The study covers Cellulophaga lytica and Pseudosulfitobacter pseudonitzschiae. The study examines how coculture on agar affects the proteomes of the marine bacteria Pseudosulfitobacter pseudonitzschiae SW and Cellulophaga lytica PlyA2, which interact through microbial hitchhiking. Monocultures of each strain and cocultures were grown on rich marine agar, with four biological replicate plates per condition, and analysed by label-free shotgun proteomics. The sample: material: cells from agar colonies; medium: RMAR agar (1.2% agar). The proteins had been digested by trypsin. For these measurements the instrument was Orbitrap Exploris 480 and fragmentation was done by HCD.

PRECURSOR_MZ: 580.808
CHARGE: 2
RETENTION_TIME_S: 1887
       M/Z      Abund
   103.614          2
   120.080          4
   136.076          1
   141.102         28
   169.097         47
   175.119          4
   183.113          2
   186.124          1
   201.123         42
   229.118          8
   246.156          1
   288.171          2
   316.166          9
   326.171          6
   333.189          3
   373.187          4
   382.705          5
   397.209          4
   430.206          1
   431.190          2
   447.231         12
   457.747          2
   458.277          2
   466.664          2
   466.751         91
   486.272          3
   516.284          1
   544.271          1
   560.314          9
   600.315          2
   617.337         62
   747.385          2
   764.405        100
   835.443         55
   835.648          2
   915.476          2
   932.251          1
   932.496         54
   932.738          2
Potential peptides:
1. DLPAFGLNSAR: 0.99
Monoisotopic mass: 1159.5986 Da; Source protein: TonB-dependent receptor plug (Celly_2491, F0RI27); Protein positions: 967-977; Residues whose order the peaks leave open: D1-L2
Explained peaks: 120.080 -> Imm-F, 141.102 -> internal PA-CO, 169.097 -> internal PA, 175.119 -> y1, 201.123 -> a2, 229.118 -> b2, 246.156 -> y2, 316.166 -> internal PAF, 326.171 -> b3, 333.189 -> y3, 373.187 -> internal PAFG, 382.705 -> y7^2+, 397.209 -> b4, 430.206 -> y4-NH3, 447.231 -> y4, 457.747 -> y9-H2O^2+, 466.751 -> y9^2+, 486.272 -> internal PAFGL, 516.284 -> a5, 544.271 -> b5, 560.314 -> y5, 600.315 -> y6-NH3, 617.337 -> y6, 747.385 -> y7-NH3, 764.405 -> y7, 835.443 -> y8, 915.476 -> y9-NH3, 932.496 -> y9